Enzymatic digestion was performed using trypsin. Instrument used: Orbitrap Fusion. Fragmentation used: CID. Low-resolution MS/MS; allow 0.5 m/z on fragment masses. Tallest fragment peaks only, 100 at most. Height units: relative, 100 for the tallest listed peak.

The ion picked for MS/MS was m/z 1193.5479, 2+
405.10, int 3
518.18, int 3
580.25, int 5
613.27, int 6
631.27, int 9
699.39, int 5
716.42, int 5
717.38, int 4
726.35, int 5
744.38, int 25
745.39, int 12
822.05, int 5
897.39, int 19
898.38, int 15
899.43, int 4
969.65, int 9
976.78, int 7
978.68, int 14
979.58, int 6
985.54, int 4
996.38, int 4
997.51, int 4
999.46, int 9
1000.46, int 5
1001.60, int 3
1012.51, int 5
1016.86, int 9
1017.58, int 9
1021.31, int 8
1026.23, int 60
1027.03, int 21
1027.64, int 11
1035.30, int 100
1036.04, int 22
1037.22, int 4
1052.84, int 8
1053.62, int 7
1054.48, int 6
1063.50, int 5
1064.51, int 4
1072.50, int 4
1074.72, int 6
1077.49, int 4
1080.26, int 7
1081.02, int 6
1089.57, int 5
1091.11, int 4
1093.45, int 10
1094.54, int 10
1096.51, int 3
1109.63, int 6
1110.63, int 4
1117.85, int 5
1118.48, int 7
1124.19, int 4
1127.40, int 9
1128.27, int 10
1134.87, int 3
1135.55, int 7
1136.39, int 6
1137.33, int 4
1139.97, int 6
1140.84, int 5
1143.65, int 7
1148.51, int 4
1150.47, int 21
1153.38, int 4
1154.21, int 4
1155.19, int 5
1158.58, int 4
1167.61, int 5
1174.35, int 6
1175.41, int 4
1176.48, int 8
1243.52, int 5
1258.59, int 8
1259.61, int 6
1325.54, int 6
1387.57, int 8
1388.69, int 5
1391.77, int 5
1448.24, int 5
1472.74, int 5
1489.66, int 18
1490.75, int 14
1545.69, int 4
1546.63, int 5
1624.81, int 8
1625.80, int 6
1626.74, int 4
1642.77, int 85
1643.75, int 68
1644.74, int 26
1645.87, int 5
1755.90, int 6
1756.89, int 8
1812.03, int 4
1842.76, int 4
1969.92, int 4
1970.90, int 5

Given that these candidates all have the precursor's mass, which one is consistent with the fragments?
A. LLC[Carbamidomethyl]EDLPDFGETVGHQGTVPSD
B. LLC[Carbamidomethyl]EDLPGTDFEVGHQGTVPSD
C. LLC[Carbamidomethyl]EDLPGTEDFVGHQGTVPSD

Answer: C, LLC[Carbamidomethyl]EDLPGTEDFVGHQGTVPSD. Matched b and y ions by option: 19 for A, 22 for B and 25 for C.

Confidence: 99%
Peak labels: b(19)^2 at 1035.30, y(16) at 1642.77, y(16) iso1 at 1643.75, b(19)-H2O^2 at 1026.23, b(6) at 744.38, y(9) at 897.39, b(13) at 1489.66, b(8) at 898.38, b(13) iso1 at 1490.75, b(6) iso1 at 745.39, b(9) at 999.46, b(5) at 631.27, y(12) at 1258.59, y(17) iso1 at 1756.89, y(13) at 1387.57, y(16)-H2O at 1624.81, y(11) at 1143.65, y(17) at 1755.90, b(5)-H2O at 613.27, y(16)-H2O iso1 at 1625.80, y(12) iso1 at 1259.61, b(14) at 1546.63, y(16)^2 at 822.05, a(6) at 716.42, b(11) at 1243.52, y(13) iso1 at 1388.69, b(18) iso1 at 1970.90, b(6)-H2O at 726.35, b(8) iso1 at 899.43, y(10) at 996.38, y(15) at 1545.69, b(18) at 1969.92, y(5) at 518.18